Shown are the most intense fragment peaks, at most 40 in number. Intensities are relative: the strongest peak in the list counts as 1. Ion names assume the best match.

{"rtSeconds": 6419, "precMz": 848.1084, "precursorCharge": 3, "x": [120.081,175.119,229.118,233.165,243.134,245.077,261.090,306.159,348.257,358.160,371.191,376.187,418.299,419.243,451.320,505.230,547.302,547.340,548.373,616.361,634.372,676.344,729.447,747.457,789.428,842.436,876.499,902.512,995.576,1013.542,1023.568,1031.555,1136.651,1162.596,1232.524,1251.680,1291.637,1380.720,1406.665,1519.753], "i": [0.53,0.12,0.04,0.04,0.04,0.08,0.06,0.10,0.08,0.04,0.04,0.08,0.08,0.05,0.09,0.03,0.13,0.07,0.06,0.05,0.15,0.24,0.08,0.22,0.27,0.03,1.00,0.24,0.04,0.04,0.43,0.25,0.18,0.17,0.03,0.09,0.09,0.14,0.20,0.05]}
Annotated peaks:
| m/z | ion |
|---|---|
| 120.081 | imm. F |
| 175.119 | y1 |
| 229.118 | LD internal |
| 243.134 | LE internal |
| 245.077 | DE internal |
| 261.090 | EM internal |
| 306.159 | y2 |
| 358.160 | LDE internal |
| 371.191 | LEQ internal |
| 376.187 | FLD internal |
| 418.299 | b1 |
| 419.243 | y3 |
| 505.230 | EFLD internal |
| 547.302 | y4 |
| 547.340 | b2 |
| 616.361 | b3-H2O |
| 634.372 | b3 |
| 676.344 | y5 |
| 729.447 | b4-H2O |
| 747.457 | b4 |
| 789.428 | y6 |
| 842.436 | parent-NH3^3+ |
| 876.499 | b5 |
| 902.512 | y7 |
| 995.576 | a6 |
| 1013.542 | y8-H2O |
| 1023.568 | b6 |
| 1031.555 | y8 |
| 1136.651 | b7 |
| 1162.596 | y9 |
| 1251.680 | b8 |
| 1291.637 | y10 |
| 1380.720 | b9 |
| 1406.665 | y11 |
| 1519.753 | y12 |
Match: [+304.2071]-IESLEFLDEMELLEQLMR
Confidence in the match: very high, 99%
Chemical formula: C106[13C]7H185N23[15N]2O36S2
Monoisotopic mass: 2541.3031 Da
Precursor mass error: +0.1 ppm
Backbone bonds with an ion: 17 of 17
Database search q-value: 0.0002
Taxon: Rattus norvegicus
Measured neutral mass: 2541.303 Da

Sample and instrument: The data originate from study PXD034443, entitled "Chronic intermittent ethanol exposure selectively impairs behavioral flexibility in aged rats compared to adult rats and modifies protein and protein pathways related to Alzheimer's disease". This sample is of Rattus norvegicus origin. Experimental condition: material: hippocampus; time: young adult (8 weeks old at start); tmt mix: ethanol gavage and water gavage rats; fraction: 24. Protease for the digest: trypsin. The instrument used was Q Exactive HF.